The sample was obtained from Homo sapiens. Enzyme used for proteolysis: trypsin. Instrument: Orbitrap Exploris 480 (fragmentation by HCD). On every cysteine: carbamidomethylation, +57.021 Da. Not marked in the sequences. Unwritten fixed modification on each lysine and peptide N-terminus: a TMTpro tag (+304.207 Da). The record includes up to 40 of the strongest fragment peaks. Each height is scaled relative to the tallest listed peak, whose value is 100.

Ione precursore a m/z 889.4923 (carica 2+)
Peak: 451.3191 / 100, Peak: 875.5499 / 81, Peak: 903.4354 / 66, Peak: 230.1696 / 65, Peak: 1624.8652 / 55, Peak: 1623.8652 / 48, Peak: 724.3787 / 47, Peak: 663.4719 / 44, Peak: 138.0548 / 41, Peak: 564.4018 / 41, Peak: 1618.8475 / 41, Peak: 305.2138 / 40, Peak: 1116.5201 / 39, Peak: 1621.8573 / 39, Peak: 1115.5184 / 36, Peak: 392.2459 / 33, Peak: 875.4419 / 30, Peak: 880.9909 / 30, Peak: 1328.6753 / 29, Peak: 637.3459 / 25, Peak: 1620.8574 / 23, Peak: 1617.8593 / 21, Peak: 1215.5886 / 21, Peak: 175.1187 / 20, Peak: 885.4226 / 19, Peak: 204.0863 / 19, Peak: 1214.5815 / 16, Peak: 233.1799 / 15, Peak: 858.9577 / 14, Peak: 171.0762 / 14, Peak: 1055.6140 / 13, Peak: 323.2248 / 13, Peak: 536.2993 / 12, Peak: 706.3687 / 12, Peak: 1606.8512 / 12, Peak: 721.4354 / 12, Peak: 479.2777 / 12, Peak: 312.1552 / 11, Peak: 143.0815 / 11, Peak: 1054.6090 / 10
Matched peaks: none made
Best match: unidentified